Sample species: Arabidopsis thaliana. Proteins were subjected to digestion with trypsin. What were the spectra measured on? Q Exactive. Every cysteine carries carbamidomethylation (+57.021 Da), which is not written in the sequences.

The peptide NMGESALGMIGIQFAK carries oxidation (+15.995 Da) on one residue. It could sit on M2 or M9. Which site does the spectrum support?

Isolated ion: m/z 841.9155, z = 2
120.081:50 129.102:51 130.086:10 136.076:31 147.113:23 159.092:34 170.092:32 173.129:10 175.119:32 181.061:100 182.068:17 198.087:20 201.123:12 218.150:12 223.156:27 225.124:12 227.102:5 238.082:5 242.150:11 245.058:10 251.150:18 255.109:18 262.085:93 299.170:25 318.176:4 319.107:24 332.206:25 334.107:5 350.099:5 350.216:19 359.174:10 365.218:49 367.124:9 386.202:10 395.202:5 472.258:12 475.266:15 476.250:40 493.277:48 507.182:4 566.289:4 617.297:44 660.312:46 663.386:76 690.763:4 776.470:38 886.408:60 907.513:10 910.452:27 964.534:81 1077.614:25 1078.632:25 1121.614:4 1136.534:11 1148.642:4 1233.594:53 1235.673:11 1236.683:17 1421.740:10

A modification at M2 accounts for b2 at 262.085, y9 at 964.534 and y10 at 1077.614, whereas one at M9 does not. The modified site is M2, giving NM(ox)GESALGMIGIQFAK.

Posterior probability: 0.99
Annotated peaks:
- immonium F, 120.081
- y1-18, 129.102
- y1-17, 130.086
- y1, 147.113
- b2-64, 198.087
- y2-17, 201.123
- y2, 218.150
- internal IQ, 242.150
- b2-17, 245.058
- b3-64, 255.109
- b2, 262.085
- internal GIQ, 299.170
- b3, 319.107
- internal M(ox)GE, 334.107
- internal GMIG, 359.174
- y3, 365.218
- y4-18, 475.266
- y4-17, 476.250
- y4, 493.277
- y6, 663.386
- y7, 776.470
- y8, 907.513
- y9, 964.534
- y10, 1077.614
- y11, 1148.642
- y12, 1235.673
- y12 13C, 1236.683
- y14, 1421.740